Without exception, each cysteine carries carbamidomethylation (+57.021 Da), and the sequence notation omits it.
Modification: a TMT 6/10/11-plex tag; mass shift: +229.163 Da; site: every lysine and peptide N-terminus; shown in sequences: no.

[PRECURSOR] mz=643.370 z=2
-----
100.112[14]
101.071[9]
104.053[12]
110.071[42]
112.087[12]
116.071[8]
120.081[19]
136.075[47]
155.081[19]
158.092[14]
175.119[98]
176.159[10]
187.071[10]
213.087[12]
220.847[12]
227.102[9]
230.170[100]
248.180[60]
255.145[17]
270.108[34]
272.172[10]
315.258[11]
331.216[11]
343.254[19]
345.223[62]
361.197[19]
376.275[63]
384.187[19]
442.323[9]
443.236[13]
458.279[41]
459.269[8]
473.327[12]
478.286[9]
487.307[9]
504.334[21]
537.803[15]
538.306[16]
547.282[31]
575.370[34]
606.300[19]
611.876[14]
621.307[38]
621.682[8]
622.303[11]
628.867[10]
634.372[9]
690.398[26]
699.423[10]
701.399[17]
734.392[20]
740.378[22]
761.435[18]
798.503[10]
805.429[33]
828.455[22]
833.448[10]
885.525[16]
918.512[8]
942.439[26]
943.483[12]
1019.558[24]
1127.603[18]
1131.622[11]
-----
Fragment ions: 112.087 = imm(R-NH3); 158.092 = y(1)-NH3; 175.119 = y(1); 230.170 = whole tag; 315.258 = a(1); 343.254 = b(1); 384.187 = y(3)-NH3; 458.279 = b(2); 699.423 = b(5); 828.455 = y(8); 885.525 = b(7); 943.483 = y(9)
Suggested sequence: LDLAGVSPER
Est. probability: 99%
Runners-up: none
Modified residues: only the fixed ones | Formula: C53[13C]4H97N14[15N]O18 | Calculated monoisotopic mass: 1284.7241 Da | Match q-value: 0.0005 | Precursor neutral mass: 1284.725 Da | Stretches of unproven order: L3-G5, V6-S7, P8-E9

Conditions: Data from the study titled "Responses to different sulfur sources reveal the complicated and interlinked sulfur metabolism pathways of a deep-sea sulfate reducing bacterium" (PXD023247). Species: Oceanidesulfovibrio marinus. Sample conditions: run type: fraction series; strain: CS1; material: cells. enzyme=trypsin. Spectra were acquired by HCD fragmentation; the instrument was Q Exactive Plus.